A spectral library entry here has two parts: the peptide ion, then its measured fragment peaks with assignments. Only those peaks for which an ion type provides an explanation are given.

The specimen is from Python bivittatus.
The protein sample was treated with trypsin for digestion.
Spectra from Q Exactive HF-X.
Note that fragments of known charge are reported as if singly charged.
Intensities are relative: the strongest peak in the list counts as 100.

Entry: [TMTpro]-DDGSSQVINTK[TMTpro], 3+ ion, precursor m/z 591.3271
185.165 6 internal VI-CO
188.103 3 internal SQ-CO
198.087 8 internal SQ-H2O
200.139 4 internal QV-CO
213.160 2 internal VI
216.098 22 internal SQ
228.134 6 internal QV
305.214 10 tag ion
420.241 12 b1
451.320 49 y1
534.357 7 y2-H2O
535.268 27 b2
552.368 41 y2
648.400 23 y3-H2O
649.382 29 y3-NH3
651.327 17 a4
661.311 33 b4-H2O
666.410 69 y3
679.321 67 b4
738.358 7 a5
748.342 44 b5-H2O
761.484 5 y4-H2O
762.467 12 y4-NH3
766.354 29 b5
779.495 25 y4
866.417 18 a6
876.402 37 b6-H2O
878.563 4 y5
894.412 100 b6
965.486 8 a7
976.454 3 b7-NH3
993.481 37 b7
1106.565 2 b8
Probability: 99%

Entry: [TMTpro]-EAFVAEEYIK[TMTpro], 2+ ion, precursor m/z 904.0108
120.081 6 imm F
136.076 6 imm Y
201.087 3 internal AE
305.214 22 tag ion
330.130 2 internal AEE
406.262 7 a1
434.257 35 b1
451.320 64 y1
477.299 4 a2
505.294 30 b2
564.404 23 y2
624.368 12 a3
652.363 44 b3
723.435 9 a4
727.468 22 y3
751.431 41 b4
822.468 27 b5
856.510 16 y4
923.515 3 a6
951.512 24 b6
985.552 14 y5
1052.558 4 a7
1056.590 27 y6
1080.553 39 b7
1155.658 11 y7
1215.622 8 a8
1243.617 32 b8
1302.728 8 y8
1356.701 15 b9
1373.765 10 y9
1807.013 100 precursor
Probability: 99%

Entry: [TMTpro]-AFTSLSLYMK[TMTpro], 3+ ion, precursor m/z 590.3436
120.081 12 imm F
136.076 76 imm Y
173.129 12 internal SL-CO
183.113 8 internal SL-H2O
201.123 6 internal SL
249.160 7 internal LY-CO
277.155 2 internal LY
291.684 2 y2++
305.214 10 tag ion
348.257 2 a1
376.251 21 b1
451.320 85 y1
495.325 2 a2
523.320 23 b2
582.361 85 y2
606.358 16 b3-H2O
624.368 39 b3
683.406 3 a4
693.389 53 b4-H2O
711.400 57 b4
745.424 53 y3
796.488 4 a5
806.473 15 b5-H2O
824.484 15 b5
858.509 6 y4
883.521 2 a6
893.505 100 b6-H2O
911.516 43 b6
945.539 6 y5
996.605 2 a7
1006.590 11 b7-H2O
1024.599 7 b7
Probability: 99%

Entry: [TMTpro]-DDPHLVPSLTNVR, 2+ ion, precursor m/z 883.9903
110.072 5 imm H
175.119 12 y1
274.187 2 y2
305.215 6 tag ion
348.203 2 internal PHL
420.241 17 b1
447.272 3 internal PHLV
489.277 2 y4
535.268 100 b2
612.336 3 internal PSLTNV
632.321 2 b3
741.384 3 a4
769.378 18 b4
769.425 2 y7-NH3
786.447 48 y7
953.540 2 a6
981.531 7 b6
998.599 14 y9
1135.657 5 y10
1214.698 6 y11-H2O
Probability: 99%